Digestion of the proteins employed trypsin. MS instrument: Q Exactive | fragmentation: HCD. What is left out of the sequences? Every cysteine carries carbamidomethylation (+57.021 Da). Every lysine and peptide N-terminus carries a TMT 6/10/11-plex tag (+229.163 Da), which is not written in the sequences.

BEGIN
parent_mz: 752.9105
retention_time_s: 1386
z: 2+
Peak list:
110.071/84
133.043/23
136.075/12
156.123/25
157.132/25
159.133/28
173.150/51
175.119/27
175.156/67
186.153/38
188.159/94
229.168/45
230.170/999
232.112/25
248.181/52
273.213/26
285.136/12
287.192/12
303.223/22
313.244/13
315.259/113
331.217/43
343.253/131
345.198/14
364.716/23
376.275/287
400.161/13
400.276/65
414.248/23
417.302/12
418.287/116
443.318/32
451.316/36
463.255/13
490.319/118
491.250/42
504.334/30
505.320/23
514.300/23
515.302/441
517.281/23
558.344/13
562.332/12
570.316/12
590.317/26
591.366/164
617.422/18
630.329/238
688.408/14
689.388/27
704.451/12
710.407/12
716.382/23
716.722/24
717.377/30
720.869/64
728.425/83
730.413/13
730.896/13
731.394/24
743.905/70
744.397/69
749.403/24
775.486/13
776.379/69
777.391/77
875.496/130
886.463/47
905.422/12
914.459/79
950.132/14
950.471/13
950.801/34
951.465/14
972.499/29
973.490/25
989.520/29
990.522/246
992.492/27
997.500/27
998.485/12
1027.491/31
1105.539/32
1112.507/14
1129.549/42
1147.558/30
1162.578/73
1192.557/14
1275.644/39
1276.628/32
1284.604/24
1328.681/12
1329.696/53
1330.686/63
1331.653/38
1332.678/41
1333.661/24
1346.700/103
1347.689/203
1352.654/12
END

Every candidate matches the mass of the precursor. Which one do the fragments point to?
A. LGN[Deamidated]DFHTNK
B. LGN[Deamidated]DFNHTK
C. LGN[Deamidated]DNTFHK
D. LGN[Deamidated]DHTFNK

A, peptide LGN[Deamidated]DFHTNK. Ion matches (b and y): 16 for A, 13 for B, 11 for C and 11 for D.

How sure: 99%
Annotation:
376.275 → y1 +K
490.319 → y2 +N
591.366 → y3 +T
728.425 → y4 +H
364.716 → y4 2+
875.496 → y5 +F
990.522 → y6 +D
1105.539 → y7 +N[Deamidated]
1162.578 → y8 +G
343.253 → b1 +L
400.276 → b2 +G
515.302 → b3 +N[Deamidated]
630.329 → b4 +D
777.391 → b5 +F
914.459 → b6 +H
1129.549 → b8 +TN
710.407 → y4-H2O
973.490 → y6-NH3
997.500 → b7-H2O
998.485 → b7-NH3
315.259 → a1
749.403 → a5
886.463 → a6
743.905 → parent-H2O 2+
744.397 → parent-NH3 2+
285.136 → internal-FH
400.161 → internal-DFH
110.071 → immonium H
230.170 → cleaved tag